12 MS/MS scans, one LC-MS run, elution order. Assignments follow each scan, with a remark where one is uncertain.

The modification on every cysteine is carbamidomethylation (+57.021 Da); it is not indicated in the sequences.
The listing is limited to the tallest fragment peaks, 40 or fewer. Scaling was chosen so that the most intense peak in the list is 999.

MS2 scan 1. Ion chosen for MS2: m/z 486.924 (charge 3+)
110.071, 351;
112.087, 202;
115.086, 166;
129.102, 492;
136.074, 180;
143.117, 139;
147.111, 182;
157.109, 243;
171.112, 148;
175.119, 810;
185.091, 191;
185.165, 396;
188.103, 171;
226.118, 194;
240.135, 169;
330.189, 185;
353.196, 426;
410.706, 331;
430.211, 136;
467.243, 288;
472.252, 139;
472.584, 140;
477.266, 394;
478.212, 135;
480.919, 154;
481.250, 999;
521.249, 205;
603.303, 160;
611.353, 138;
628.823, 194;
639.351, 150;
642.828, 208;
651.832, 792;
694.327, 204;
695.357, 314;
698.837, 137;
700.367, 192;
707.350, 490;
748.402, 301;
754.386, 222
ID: unknown

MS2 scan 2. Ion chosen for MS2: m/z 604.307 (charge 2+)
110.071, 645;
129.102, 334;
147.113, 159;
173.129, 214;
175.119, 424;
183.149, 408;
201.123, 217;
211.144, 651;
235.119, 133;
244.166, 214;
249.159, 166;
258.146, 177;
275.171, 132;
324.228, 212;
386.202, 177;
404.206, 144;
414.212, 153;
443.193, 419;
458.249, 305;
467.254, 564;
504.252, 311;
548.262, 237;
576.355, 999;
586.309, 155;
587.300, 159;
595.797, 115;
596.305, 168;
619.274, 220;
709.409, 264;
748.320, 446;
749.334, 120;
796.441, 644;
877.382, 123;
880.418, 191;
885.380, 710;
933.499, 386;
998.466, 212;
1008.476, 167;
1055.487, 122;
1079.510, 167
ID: no confident match

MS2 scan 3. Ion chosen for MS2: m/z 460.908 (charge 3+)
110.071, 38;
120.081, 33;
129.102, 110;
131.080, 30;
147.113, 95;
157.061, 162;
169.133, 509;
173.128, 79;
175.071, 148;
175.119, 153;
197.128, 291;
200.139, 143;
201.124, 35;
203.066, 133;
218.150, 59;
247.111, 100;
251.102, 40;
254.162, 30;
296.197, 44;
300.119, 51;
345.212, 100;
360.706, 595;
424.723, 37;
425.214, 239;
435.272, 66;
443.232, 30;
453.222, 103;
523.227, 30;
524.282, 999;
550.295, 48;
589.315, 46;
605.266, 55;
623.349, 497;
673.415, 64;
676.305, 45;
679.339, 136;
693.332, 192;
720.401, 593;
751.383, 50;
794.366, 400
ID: unidentified

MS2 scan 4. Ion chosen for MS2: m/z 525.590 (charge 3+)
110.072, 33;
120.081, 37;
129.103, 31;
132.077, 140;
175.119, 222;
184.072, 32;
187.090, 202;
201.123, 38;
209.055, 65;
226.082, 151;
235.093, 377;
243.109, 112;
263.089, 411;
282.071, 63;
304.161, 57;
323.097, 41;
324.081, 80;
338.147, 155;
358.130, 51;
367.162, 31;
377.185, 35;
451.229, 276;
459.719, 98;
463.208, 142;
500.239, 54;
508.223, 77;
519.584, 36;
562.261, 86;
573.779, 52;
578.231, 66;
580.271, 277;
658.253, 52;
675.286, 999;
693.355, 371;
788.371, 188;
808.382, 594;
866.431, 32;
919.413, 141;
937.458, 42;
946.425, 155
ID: KNNDIAMMHLEMK
Confidence: speculative
What each peak is:
ion	m/z
immonium H	110.072
y1-18	129.103
b8^2	459.719
precursor-18^3	519.584
y6	788.371
y7	919.413
Probable second peptide in the scan: NQDLEFER/2 at m/z 525.75, with y1 175.119, b2 243.109, y2 304.161, y3 451.229, y4 580.271, y5 693.355, y6 808.382

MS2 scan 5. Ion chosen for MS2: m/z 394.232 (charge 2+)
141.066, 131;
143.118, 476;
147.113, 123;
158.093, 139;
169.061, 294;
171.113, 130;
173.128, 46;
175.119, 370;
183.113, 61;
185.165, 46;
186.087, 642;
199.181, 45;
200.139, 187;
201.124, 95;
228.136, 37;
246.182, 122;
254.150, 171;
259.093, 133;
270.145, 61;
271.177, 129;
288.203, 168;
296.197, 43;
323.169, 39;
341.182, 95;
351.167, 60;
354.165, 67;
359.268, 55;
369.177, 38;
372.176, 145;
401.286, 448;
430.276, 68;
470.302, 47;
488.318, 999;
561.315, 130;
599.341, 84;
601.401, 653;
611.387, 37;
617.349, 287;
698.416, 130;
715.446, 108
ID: GLEELVK
Confidence: fair
What each peak is:
ion	m/z
a2	143.118
y1	147.113
b2	171.113
y2	246.182
int LEE-18	354.165
y3	359.268
int LEE	372.176
y4-18	470.302
y5-18	599.341
y5	617.349
Probable second peptide in the scan: ANLSLLR/2 at m/z 393.75, with y1 175.119, b2 186.087, y2 288.203, y3 401.286, y4 488.318, y5 601.401, y6 715.446

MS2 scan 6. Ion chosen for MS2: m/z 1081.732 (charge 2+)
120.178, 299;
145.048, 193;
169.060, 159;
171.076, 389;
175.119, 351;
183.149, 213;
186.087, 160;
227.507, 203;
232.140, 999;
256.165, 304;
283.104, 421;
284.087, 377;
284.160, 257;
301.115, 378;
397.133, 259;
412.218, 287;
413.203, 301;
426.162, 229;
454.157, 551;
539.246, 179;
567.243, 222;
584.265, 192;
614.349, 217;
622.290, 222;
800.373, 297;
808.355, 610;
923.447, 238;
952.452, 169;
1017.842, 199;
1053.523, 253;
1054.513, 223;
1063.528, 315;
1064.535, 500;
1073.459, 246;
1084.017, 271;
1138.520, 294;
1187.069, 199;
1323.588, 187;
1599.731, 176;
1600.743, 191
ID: no peptide assigned

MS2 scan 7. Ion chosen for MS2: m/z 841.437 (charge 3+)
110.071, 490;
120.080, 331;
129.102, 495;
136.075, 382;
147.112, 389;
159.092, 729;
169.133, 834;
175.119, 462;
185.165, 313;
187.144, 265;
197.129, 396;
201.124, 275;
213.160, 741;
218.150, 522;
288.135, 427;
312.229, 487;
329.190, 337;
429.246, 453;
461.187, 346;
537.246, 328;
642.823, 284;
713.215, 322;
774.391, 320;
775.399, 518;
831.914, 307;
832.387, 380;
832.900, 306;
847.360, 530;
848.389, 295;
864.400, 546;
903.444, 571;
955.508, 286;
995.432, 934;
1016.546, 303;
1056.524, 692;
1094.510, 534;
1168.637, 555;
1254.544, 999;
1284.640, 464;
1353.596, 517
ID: LTPVPSSHPDLQAYLQGNTQISR
Confidence: tentative
What each peak is:
ion	m/z
immonium H	110.071
immonium Y	136.075
y1	175.119
a2	187.144
b2-18	197.129
y7	775.399
y9	1016.546
y19^2	1056.524

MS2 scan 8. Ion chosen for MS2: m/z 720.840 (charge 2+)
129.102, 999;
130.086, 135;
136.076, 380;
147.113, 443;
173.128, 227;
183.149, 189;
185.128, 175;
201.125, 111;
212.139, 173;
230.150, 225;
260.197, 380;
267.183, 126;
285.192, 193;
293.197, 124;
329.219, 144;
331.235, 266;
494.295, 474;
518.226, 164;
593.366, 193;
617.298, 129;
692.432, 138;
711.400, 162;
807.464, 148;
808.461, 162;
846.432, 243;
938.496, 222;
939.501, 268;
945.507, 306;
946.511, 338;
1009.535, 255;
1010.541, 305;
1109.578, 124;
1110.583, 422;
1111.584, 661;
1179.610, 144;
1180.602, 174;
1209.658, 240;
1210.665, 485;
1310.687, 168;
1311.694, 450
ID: no reliable match

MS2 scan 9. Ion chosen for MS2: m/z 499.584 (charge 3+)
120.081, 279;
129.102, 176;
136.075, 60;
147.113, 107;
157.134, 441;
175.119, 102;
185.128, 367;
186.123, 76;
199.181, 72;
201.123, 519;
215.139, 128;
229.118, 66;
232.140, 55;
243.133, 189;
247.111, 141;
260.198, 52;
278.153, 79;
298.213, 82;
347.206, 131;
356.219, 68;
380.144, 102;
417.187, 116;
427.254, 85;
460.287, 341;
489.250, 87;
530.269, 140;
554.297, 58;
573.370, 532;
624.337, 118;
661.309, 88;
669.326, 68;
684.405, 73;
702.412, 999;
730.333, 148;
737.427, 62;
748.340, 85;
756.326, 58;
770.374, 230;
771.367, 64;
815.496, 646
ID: unassigned
Part of the spectrum fits: ALIEILATR/2 at m/z 500.31, with y1 175.119, b2 185.128, b3 298.213, y3 347.206, b4 427.254, y4 460.287, y5 573.370, y6 702.412, y7 815.496

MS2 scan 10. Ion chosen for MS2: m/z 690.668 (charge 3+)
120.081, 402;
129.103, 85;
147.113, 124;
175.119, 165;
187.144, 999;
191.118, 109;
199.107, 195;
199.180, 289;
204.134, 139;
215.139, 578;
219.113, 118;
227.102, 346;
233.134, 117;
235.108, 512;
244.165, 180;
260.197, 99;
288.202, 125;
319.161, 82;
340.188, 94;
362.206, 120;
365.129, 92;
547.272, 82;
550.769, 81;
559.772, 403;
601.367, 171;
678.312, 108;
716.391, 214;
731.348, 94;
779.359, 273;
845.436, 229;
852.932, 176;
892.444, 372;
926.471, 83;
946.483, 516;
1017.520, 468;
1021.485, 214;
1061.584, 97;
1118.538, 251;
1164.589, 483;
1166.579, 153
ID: unidentified
Part of the spectrum fits: TLFATEDALEIR/2 at m/z 689.87, with y1 175.119, b2 215.139, y2 288.202, b3 362.206, y5 601.367, y6 716.391, y7 845.436, y8 946.483, y9 1017.520, y10 1164.589

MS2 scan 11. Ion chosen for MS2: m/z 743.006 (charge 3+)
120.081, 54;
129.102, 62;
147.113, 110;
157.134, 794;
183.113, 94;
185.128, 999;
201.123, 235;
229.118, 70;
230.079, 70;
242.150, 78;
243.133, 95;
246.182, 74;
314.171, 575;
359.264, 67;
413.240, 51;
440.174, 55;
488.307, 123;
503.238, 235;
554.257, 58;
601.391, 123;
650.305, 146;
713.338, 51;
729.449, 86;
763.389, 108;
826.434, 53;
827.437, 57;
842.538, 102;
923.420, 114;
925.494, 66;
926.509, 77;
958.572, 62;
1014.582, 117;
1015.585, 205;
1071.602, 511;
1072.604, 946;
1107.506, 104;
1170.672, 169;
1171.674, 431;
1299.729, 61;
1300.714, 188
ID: no peptide assigned
Part of the spectrum fits: ALEVGGDLQLELVK/2 at m/z 742.42, with y1 147.113, b2 185.128, y2 246.182, b3 314.171, y3 359.264, b4 413.240, y4 488.307, y5 601.391, y6 729.449, y7 842.538, y9 1014.582, y10 1071.602, y11 1170.672

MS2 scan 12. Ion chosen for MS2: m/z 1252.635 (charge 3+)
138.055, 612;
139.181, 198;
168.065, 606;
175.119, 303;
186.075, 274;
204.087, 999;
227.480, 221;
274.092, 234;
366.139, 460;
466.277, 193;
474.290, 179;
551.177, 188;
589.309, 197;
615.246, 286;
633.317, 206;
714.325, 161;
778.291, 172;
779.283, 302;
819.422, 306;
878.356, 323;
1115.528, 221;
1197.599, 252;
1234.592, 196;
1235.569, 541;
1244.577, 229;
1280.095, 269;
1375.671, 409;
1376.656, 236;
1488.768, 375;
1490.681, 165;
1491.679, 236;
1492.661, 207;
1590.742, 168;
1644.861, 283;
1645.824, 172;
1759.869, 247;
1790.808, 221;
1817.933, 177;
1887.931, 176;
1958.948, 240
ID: unknown

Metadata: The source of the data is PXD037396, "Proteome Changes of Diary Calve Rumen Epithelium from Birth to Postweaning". Species: Bos taurus. The proteins had been digested by trypsin. Fragment spectra were generated by HCD and measured on Q Exactive HF.